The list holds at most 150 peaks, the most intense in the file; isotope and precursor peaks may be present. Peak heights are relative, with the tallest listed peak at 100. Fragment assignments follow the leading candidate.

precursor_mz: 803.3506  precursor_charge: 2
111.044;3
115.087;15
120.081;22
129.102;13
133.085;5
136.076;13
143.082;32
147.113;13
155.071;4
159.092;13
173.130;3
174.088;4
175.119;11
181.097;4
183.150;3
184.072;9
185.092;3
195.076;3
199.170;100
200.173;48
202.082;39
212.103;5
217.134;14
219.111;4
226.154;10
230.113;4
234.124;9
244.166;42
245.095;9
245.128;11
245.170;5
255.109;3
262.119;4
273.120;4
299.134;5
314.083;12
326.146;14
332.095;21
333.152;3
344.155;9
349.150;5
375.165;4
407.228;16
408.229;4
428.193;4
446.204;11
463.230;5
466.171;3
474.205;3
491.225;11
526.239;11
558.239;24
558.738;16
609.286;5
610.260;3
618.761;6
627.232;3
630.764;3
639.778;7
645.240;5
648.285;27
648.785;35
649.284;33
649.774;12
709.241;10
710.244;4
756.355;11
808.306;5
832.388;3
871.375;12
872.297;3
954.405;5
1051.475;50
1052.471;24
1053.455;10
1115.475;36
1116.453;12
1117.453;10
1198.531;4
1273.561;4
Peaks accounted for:
1051.475,y(9)-CH4SO
244.166,y(2)
1115.475,y(9)
143.082,b(2)
558.239,y(9)²⁺
1052.471,y(9)-CH4SO iso1
120.081,Imm-F
407.228,y(3)
558.738,y(9)²⁺ iso1
115.087,a(2)
326.146,b(4)-H2O
147.113,y(1)
136.076,Imm-Y
129.102,y(1)-H2O
871.375,y(7)
491.225,b(5)
446.204,internal SNFP
756.355,y(6)
526.239,y(9)-CH4SO²⁺
226.154,y(2)-H2O
344.155,b(4)
212.103,b(3)-H2O
463.230,a(5)
245.170,y(2) iso1
349.150,internal SNF
609.286,y(5)
230.113,b(3)
273.120,internal ASN
408.229,y(3) iso1
255.109,internal ASN-H2O
Top candidate: AASNFPM(ox)DFSDYPK (prob. 98%)
PTMs: oxidation on M7 | Molecular formula: C72H100N16O24S | Theoretical neutral mass: 1604.6817 Da | Mass error: +3.1 ppm | Intensity explained: 44% | Taxon: Canis lupus | Precursor neutral mass: 1604.687 Da | Residues the ladder does not order: P6-M7, S10-D11

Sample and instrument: Organism of origin: Canis lupus familiaris. Recorded for this sample: material: serum; extract: SCX elution 100 mM NH4HCO3. The peptides come from proteins digested with trypsin. Note that the instrument was Q Exactive.